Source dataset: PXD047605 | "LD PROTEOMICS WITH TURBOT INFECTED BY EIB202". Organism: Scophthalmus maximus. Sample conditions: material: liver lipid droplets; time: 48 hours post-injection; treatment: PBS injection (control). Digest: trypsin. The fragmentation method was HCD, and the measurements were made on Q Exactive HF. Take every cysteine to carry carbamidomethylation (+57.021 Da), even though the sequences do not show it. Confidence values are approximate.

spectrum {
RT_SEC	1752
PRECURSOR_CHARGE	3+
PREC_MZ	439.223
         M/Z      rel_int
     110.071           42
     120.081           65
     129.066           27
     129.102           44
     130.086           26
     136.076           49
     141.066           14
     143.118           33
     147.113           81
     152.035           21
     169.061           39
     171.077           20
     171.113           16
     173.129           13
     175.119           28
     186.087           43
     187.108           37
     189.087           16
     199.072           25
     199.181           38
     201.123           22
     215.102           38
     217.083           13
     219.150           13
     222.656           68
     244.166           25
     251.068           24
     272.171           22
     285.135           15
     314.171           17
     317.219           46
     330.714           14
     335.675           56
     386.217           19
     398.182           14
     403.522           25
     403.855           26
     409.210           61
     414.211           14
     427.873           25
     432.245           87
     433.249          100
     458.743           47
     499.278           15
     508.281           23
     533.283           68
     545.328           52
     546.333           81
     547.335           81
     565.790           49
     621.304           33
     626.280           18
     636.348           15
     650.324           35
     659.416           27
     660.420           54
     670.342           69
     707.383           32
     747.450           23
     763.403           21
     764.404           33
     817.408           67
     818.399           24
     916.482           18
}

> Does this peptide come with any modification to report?
No, none to report.

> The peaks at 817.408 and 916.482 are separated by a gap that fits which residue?
The separation is 99.074, consistent with valine (V) at residue mass 99.068.

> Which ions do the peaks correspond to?
110.071 is imm H, 120.081 is imm F, 169.061 is b2-NH3, 175.119 is y1, 186.087 is b2, 272.171 is y2, 314.171 is internal DVV, 335.675 is y5++, 386.217 is y3, 409.210 is y6++, 458.743 is y7++, 508.281 is y8++, 533.283 is y4, 565.790 is y9++, 621.304 is y10-NH3++, 670.342 is y5, 817.408 is y6, 916.482 is y7

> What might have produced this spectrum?
1. GQDVVFHFNPR, 0.99

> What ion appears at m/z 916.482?
m/z 916.482 is labelled y7, which refers to the last 7 residues (VFHFNPR), charge 1+.